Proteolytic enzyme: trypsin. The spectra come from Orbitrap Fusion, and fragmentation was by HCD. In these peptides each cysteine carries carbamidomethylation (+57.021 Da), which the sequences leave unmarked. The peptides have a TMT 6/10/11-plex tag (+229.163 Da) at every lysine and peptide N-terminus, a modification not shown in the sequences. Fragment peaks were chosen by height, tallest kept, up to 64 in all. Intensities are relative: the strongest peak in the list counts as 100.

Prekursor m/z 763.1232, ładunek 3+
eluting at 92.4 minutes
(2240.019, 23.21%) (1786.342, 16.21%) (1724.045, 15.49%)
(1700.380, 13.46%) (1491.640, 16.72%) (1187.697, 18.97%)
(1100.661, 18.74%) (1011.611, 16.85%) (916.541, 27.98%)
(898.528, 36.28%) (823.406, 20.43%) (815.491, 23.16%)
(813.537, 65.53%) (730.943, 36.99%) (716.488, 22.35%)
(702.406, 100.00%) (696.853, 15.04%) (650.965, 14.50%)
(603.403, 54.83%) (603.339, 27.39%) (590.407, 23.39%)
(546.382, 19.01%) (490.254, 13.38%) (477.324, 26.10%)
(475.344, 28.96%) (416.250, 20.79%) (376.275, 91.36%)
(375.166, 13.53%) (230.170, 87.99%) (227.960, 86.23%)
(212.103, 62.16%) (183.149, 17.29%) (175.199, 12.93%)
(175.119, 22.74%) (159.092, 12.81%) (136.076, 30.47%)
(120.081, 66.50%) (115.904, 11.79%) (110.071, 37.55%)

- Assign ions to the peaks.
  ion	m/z
y1 +K	376.275
y2 +V	475.344
y3 +A	546.382
y4 +G	603.403
y5 +L	716.488
y6 +P	813.537
y9 +PNY	1187.697
b2 +ME	490.254
b3 +L	603.339
b4 +V	702.406
b5 +I	815.491
b6 +T	916.541
b8 +LA	1100.661
b6-18	898.528
b7-18	1011.611
int(PN)	212.103
int(PNY)	375.166
imm. Y	136.076
whole tag	230.170

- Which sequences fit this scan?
  MELVITLAPNYPLGAVK
Certainty: confident, 99%

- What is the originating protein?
  E3 ubiquitin-protein ligase listerin (Ltn1, Q9VW09), residues 1629 to 1645.